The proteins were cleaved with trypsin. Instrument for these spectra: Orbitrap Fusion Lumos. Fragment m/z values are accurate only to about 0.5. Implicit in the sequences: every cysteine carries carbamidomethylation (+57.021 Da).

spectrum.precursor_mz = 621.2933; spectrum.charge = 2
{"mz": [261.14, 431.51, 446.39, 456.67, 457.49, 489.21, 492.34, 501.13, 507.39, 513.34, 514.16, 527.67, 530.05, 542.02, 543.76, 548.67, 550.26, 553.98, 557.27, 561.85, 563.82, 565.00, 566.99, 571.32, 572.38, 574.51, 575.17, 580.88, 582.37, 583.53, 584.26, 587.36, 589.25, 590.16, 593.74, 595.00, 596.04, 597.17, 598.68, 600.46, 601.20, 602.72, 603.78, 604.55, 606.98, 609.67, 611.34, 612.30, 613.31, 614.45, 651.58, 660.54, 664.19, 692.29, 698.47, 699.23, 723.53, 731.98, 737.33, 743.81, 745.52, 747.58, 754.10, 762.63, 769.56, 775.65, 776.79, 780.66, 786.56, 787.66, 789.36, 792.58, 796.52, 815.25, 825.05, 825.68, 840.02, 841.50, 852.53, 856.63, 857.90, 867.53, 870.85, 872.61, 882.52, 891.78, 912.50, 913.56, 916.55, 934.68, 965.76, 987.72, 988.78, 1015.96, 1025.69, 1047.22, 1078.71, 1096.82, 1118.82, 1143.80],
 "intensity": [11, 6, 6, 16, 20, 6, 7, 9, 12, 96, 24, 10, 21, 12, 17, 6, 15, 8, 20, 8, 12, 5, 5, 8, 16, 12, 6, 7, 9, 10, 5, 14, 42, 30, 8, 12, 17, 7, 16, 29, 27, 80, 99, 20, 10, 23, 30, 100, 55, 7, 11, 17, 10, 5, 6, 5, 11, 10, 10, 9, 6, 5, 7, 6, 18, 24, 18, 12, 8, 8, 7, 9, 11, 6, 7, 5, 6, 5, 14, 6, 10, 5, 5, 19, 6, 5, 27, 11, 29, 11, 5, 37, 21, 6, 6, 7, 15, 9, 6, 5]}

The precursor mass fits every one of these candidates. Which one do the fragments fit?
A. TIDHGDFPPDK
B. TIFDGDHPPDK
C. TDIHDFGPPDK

Selected: C, TDIHDFGPPDK.

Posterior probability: 98%
Identified fragments:
513.34 y(5)
660.54 y(6)
912.50 y(8)
1025.69 y(9)
582.37 b(5)
786.56 b(7)
612.30 parent-H2O 2+
514.16 y(5) iso1
913.56 y(8) iso1